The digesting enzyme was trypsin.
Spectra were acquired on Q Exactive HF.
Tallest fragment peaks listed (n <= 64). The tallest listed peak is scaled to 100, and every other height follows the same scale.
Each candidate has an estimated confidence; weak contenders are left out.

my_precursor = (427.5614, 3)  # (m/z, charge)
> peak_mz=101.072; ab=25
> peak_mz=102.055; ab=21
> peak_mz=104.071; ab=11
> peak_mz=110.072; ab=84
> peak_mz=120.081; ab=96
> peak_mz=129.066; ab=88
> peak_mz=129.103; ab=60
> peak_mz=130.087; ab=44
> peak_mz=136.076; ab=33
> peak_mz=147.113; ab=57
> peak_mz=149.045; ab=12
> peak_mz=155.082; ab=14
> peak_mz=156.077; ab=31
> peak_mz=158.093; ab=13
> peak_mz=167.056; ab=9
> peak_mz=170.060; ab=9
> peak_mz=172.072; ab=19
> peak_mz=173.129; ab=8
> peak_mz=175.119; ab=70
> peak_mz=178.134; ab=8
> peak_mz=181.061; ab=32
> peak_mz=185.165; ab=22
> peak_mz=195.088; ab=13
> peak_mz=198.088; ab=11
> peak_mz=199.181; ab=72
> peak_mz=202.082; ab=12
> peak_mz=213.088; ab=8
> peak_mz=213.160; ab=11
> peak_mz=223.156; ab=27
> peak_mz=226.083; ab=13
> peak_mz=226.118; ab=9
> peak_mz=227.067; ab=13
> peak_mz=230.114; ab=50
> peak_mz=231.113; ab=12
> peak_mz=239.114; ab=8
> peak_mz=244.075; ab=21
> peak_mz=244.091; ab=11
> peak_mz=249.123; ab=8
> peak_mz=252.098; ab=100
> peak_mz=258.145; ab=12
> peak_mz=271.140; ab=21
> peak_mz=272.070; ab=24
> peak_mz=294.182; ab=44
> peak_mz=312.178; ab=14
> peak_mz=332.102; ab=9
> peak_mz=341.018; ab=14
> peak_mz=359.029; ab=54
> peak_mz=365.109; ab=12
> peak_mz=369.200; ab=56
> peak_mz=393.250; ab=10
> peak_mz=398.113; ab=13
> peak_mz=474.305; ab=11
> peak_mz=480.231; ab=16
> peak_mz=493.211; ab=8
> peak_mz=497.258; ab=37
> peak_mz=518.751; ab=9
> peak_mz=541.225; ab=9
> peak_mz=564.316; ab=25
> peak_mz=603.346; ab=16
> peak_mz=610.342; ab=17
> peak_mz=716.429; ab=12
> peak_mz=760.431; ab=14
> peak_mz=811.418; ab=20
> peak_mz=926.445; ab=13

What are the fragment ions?
110.072 is imm(H), 199.181 is a2, 175.119 is y1, 369.200 is y3, 497.258 is y4, 101.072 is imm(Q), 811.418 is y7, 610.342 is y5, 480.231 is y4-NH3, 312.178 is y2, 926.445 is y8, 158.093 is y1-NH3, 518.751 is y9-H2O++

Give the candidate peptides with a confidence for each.
LIQDSNLQGHR
Confidence in the match: 0.99
Alternative assignments: none

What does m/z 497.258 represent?
The ion y4 gives the peak at m/z 497.258; it corresponds to the last 4 residues (QGHR), charge 1+.